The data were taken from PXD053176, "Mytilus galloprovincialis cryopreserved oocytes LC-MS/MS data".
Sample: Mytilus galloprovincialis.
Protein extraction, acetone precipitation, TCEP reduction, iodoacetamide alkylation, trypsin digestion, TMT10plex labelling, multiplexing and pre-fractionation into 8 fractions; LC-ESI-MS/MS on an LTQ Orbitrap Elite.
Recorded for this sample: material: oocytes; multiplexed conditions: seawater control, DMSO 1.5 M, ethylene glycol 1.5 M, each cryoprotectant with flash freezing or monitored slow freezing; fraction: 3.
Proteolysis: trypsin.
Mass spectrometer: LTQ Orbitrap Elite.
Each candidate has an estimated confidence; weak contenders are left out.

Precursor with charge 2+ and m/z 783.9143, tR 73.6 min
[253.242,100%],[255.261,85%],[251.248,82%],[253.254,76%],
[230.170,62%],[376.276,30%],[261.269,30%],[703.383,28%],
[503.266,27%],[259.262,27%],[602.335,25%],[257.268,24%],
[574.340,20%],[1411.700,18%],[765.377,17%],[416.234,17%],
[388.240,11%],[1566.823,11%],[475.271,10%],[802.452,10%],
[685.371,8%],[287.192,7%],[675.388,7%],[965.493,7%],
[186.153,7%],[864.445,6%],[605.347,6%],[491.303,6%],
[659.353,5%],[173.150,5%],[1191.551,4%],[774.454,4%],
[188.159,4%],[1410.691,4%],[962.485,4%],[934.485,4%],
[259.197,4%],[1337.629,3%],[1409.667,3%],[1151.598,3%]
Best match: (+229.16)-GESVTVC(+57.02)NDK(+229.16) (secure)
Formula: C59[13C]8H113N15[15N]2O23S
Error: +1.0 ppm
Matched intensity: 42%
Bond coverage: 9 of 9
Taxon: Mytilus galloprovincialis
Order taken from the database: none
Fragment matches: 230.170 [intact tag], 259.197 [a1], 287.192 [b1], 376.276 [y1], 388.240 [a2], 416.234 [b2], 475.271 [a3], 491.303 [y2], 503.266 [b3], 574.340 [a4], 602.335 [b4], 605.347 [y3], 675.388 [a5], 685.371 [b5-H2O], 703.383 [b5], 765.377 [y4], 774.454 [a6], 802.452 [b6], 864.445 [y5], 934.485 [a7], 962.485 [b7], 965.493 [y6], 1151.598 [y8], 1191.551 [b9], 1566.823 [p]